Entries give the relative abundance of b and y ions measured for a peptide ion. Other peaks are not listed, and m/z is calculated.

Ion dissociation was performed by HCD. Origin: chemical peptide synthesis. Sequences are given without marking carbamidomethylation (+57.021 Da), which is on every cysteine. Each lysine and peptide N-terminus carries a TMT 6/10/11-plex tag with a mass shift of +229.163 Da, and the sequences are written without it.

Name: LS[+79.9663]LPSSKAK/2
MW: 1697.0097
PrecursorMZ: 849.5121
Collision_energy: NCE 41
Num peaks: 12
343.254 100 b1
376.276 69 y1
446.305 3 y4++
447.313 43 y2
510.253 5 b2
538.347 34 y6++
594.889 6 y7++
804.571 15 y3
891.603 16 y4
978.635 8 y5
1075.688 46 y6
1188.772 6 y7

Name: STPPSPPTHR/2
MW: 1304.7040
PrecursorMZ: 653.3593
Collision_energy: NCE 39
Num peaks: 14
175.119 59 y1
312.178 12 y2
317.202 55 b1
396.212 5 y7++
418.250 86 b2
444.738 15 y8++
566.303 6 b9++
607.331 24 y5
694.363 8 y6
699.387 42 b5
791.416 34 y7
888.469 100 y8
989.516 20 y9
994.541 6 b8

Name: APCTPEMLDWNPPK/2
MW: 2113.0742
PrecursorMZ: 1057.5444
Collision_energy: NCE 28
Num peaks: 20
301.207 41 b1
376.276 22 y1
398.260 1 b2
473.328 11 y2
558.291 4 b3
570.381 100 y3
659.338 15 b4
684.424 11 y4
728.379 1 y10++
870.503 15 y5
885.434 5 b6
907.444 9 y13++
985.530 4 y6
1016.474 3 b7
1098.615 2 y7
1129.558 3 b8
1244.585 12 b9
1430.665 2 b10
1455.750 3 y10
1544.708 7 b11

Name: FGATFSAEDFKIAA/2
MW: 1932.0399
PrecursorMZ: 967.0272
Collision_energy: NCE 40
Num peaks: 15
377.239 63 b1
434.260 84 b2
505.297 89 b3
606.345 67 b4
631.434 31 y4
753.413 45 b5
778.502 48 y5
830.443 46 b11++
840.445 40 b6
886.985 10 b12++
893.529 12 y6
911.482 16 b7
1040.525 23 b8
1155.552 100 b9
1302.620 25 b10

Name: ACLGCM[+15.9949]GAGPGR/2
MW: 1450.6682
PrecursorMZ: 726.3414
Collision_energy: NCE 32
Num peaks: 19
175.119 59 y1
301.207 100 b1
329.193 22 y3
386.215 30 y4
457.252 13 y5
461.238 56 b2
514.273 26 y6
574.322 40 b3
631.344 31 b4
661.309 5 y7
791.374 35 b5
878.361 27 y9
938.410 12 b6
991.445 11 y10
995.431 11 b7
1066.468 34 b8
1123.490 29 b9
1151.475 32 y11
1277.564 12 b11

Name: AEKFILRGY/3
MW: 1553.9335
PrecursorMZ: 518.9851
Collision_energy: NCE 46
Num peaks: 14
182.081 27 y1
239.103 10 y2
301.207 20 b1
394.258 81 b3++
395.204 18 y3
430.250 31 b2
467.792 100 b4++
508.288 18 y4
524.334 38 b5++
563.353 5 y7++
580.876 12 b6++
621.372 15 y5
627.874 10 y8++
768.440 17 y6